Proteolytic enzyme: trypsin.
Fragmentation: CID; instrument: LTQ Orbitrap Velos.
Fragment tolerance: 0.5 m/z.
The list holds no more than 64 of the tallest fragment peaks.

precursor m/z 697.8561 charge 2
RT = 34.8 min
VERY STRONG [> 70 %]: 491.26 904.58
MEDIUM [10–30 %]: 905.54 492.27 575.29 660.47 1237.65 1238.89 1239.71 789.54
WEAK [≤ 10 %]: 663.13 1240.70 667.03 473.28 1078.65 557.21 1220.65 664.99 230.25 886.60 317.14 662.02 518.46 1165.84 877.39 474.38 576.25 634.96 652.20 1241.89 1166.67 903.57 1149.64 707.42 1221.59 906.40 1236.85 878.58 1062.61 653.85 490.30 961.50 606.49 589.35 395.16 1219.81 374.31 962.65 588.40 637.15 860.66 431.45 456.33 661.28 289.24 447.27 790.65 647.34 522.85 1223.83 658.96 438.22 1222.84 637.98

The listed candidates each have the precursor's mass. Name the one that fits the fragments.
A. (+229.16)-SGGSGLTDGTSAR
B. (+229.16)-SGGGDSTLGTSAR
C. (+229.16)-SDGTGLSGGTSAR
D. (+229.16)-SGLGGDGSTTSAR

A, sequence (+229.16)-SGGSGLTDGTSAR.

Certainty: near certain
Peak annotations: y5 = 491.26, y7 +TD = 707.42, y9 +GL = 877.39, y12 +GGS = 1078.65, b1 +(+229.16)-S = 317.14, b2 +G = 374.31, b3 +G = 431.45, b4 +S = 518.46, b5 +G = 575.29, b7 +LT = 789.54, b8 +D = 904.58, b9 +G = 961.50, b10 +T = 1062.61, b11 +S = 1149.64, b12 +A = 1220.65, y5-H2O = 473.28, y6-H2O = 588.40, y6-NH3 = 589.35, b5-H2O = 557.21, b8-H2O = 886.60, a1 = 289.24, a4 = 490.30, a6 = 660.47, y5 13C = 492.27, b5 13C = 576.25, b7 13C = 790.65, y9 13C = 878.58, b8 13C = 905.54, b12 13C = 1221.59